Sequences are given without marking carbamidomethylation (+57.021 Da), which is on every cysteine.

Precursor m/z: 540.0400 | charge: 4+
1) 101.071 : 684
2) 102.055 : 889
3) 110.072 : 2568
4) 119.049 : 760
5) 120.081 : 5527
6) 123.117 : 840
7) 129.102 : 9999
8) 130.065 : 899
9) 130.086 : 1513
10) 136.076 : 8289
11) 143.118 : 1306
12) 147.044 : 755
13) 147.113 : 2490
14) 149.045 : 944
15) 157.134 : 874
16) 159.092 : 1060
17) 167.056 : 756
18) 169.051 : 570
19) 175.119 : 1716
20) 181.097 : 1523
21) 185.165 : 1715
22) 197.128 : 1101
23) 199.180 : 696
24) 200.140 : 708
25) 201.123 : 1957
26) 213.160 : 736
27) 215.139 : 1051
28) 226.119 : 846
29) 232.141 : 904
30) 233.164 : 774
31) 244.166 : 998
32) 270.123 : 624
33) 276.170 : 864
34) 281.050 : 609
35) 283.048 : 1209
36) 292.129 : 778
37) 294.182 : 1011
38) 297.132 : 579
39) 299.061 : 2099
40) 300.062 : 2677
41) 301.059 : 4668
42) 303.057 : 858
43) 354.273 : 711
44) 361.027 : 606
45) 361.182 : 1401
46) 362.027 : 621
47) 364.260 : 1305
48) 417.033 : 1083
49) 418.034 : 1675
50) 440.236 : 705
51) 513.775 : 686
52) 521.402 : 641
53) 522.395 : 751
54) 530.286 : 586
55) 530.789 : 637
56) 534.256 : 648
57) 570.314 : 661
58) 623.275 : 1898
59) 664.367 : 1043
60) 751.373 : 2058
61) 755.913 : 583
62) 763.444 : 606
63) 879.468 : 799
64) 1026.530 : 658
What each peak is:
y1 175.119
y2 232.141
y3 361.182
y3²⁺ 181.097
y5 623.275
y6 751.373
y7 879.468
y7²⁺ 440.236
y8 1026.530
y8²⁺ 513.775
y9²⁺ 570.314
b2 292.129
imm(Q) 101.071
imm(E) 102.055
imm(F) 120.081
imm(Y) 136.076
Top candidate: YQLDKDGVVLFKKFDEGR [99%]
Modifications: none | Molecular formula: C99H153N25O29 | Calculated monoisotopic mass: 2156.1266 Da | Precursor mass error: +2.0 ppm | Bonds covered: 9 of 17 | Observed mass: 2156.131 Da | Order taken from the database: Y1-Q2, L3-V9, F14-D15

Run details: In terms of species, the sample is from Homo sapiens. Proteome study of primary human endothelial cells and fibroblasts activated with interleukin 1-beta, fractionated into secreted, cytoplasmic and nuclear proteins to define cell type-specific inflammatory signatures. This dataset holds the cytoplasmic fraction of stimulated dermal fibroblasts only. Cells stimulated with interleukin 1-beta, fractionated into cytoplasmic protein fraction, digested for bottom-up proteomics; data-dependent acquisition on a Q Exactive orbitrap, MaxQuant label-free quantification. Conditions of this sample: material: primary fibroblasts; treatment: interleukin 1-beta; extract: cytoplasmic fraction; method: Q Exactive, data-dependent, label-free. Proteins were digested with trypsin. Precursors were fragmented using HCD.